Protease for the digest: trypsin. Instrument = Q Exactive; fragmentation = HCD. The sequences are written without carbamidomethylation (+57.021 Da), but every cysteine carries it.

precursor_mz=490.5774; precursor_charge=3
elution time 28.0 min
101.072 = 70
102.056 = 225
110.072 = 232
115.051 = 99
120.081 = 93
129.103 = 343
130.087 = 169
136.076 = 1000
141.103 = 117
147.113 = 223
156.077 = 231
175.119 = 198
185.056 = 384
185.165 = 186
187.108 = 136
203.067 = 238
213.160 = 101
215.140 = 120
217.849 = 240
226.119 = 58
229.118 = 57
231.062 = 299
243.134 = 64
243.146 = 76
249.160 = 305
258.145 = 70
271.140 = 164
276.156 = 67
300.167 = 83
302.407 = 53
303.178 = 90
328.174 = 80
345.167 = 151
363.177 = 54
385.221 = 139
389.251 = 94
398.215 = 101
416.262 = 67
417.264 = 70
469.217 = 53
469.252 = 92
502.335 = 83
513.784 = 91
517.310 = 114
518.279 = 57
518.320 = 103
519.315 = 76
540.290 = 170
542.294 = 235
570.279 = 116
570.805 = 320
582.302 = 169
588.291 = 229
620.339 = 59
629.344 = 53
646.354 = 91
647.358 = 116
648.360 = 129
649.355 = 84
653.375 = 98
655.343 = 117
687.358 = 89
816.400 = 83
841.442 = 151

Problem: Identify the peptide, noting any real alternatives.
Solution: {"DDVGK[GG]SVHELEK": 0.90}

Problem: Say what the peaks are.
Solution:
y1 147.11
y2 276.16
y4 518.28
y5 655.34
y5(2+) 328.17
y7 841.44
y8(2+) 542.29
y9(2+) 570.81
y10(2+) 620.34
b2 231.06
y1-H2O 129.10
y1-NH3 130.09
y2-H2O 258.15
a2 203.07
immonium E 102.06
immonium H 110.07

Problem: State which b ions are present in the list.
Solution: b2.

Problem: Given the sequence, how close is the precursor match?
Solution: Theory gives m/z 490.5792; the error is then -3.7 ppm.

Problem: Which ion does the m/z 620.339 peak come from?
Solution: The annotation at m/z 620.339 is y10(2+), which stands for the last 10 residues (VGKSVHELEK), charge 2+.

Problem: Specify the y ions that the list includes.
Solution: y1, y2, y4, y5, y7, y8, y9 and y10.